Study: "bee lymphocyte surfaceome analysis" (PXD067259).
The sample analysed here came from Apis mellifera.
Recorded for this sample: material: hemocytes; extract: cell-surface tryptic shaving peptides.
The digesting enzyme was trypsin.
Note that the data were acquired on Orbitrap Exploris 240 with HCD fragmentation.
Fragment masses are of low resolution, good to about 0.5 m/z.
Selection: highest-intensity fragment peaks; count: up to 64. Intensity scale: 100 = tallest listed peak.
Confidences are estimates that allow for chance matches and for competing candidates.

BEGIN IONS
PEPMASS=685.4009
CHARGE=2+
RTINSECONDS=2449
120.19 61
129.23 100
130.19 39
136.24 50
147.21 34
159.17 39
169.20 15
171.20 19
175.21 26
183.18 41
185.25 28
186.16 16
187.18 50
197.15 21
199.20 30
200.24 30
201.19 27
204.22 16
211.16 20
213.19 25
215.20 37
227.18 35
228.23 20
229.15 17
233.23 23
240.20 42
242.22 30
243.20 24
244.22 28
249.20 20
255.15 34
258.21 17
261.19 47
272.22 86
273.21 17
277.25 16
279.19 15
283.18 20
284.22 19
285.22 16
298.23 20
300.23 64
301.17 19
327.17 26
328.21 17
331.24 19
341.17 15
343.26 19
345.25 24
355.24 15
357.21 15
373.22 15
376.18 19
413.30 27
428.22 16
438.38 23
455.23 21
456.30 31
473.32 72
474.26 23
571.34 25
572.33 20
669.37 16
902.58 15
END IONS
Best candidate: KEPLSLEELLAK, fairly confident
Modifications: none
Chemical formula: C62H108N14O20
Calculated mass: 1368.7864 Da
Matched intensity: 16%
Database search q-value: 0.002
Observed mass: 1368.787 Da
Order not shown by the fragments: K1-E2, S5-L9, L10-A11
Fragment assignments: 129.23 [y1-H2O] | 240.20 [b2-H2O] | 147.21 [y1] | 200.24 [y2-H2O] | 327.17 [a3] | 331.24 [y3] | 258.21 [b2] | 902.58 [y8] | 355.24 [b3]